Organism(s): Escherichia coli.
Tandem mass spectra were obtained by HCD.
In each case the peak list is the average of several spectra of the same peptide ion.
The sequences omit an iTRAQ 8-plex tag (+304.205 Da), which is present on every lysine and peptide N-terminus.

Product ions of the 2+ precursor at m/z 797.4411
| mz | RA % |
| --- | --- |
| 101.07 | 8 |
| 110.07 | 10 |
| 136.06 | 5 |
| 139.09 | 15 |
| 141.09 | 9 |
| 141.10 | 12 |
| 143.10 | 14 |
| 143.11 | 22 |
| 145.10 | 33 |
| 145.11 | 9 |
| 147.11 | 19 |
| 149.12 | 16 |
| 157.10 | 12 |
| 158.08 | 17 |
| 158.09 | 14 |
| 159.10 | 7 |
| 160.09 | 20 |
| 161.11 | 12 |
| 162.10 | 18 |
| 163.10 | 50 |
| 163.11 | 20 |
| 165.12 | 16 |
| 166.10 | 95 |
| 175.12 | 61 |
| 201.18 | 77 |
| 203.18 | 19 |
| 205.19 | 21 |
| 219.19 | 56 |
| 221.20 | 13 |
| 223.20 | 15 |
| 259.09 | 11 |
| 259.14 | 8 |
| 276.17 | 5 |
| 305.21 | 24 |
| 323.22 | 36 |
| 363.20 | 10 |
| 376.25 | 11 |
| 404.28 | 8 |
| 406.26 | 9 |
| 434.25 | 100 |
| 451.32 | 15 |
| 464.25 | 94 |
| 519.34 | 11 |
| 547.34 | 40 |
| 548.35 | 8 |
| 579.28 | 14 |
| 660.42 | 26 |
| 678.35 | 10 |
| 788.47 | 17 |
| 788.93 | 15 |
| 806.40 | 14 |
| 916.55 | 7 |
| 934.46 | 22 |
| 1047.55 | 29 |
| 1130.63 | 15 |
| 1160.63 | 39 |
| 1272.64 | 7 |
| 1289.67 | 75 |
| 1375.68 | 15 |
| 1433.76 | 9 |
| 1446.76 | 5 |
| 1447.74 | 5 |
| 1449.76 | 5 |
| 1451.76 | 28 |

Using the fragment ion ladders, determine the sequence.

With m/z 797.4411 and charge 2+, the precursor has a neutral mass of 1592.868 Da.

In the y series, reading runs from the C-terminus and begins at water plus a proton (19.018):
y1 175.12: +156.10 = R
y2 276.17: +101.05 = T
y3 363.20: +87.03 = S
y4 464.25: +101.05 = T
y5 579.28: +115.03 = D
y6 678.35: +99.07 = V
y7 806.40: +128.05 = Q
y8 934.46: +128.06 = Q
y9 1047.55: +113.09 = L/I
y10 1160.63: +113.08 = L/I
MH+ - last y ion: 433.24 = E with the terminal +304.21

b ladder from the N-terminus, baseline proton = 1.007:
b1 434.25: +433.24 = E with the terminal +304.21
b2 547.34: +113.09 = L/I
b3 660.42: +113.08 = L/I
b4 788.47: +128.05 = Q
b5 916.55: +128.08 = Q
b7 1130.63: +214.08 = tentatively D + V, order unknown

Assigned peptide ELLQQVDTSTR, theoretical mass 1592.868 Da. The ladders do not distinguish L from I.

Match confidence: 99%
Peak identities: 434.25: b1; 464.25: y4; 175.12: y1; 547.34: b2; 1160.63: y10; 1047.55: y9; 660.42: b3; 305.21: whole tag; 934.46: y8; 788.47: b4; 788.93: precursor-NH3++; 1130.63: b7; 158.09: y1-NH3; 806.40: y7; 579.28: y5; 519.34: a2; 678.35: y6; 363.20: y3; 406.26: a1; 101.07: immonium Q; 259.14: y2-NH3; 916.55: b5; 276.17: y2